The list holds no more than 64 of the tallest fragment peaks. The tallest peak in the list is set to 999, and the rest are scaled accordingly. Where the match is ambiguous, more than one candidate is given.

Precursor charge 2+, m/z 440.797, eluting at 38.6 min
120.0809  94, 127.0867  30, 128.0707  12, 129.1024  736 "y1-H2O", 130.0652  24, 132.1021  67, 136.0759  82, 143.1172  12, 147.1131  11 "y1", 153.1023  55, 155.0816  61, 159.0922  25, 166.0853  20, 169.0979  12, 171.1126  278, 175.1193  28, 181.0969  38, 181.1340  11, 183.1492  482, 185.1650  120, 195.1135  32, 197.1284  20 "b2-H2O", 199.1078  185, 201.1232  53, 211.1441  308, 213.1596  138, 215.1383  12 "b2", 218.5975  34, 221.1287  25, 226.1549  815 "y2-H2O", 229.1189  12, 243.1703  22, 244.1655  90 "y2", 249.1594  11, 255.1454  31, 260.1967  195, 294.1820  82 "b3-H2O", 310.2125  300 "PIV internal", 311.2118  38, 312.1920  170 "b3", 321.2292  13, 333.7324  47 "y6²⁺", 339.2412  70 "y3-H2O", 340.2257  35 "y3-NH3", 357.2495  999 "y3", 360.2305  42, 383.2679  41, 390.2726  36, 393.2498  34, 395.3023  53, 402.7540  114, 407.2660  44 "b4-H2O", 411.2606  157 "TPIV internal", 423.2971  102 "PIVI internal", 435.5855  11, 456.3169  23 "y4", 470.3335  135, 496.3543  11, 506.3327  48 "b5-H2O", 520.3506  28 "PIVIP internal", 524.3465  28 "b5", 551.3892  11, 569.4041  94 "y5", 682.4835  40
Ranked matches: {"LTPIVIPK": "confident"}
Modified residues: none
Elemental formula: C43H77N9O10
Calculated mass: 879.5793 Da
Peptide ends: one end was not made by the enzyme
Order not fixed by the main ion series: L1-T2

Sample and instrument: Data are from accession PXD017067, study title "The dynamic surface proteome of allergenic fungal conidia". Conditions of this sample: organism: Alternaria alternata; material: resting conidia. Proteolysis: trypsin. Measured on Q Exactive.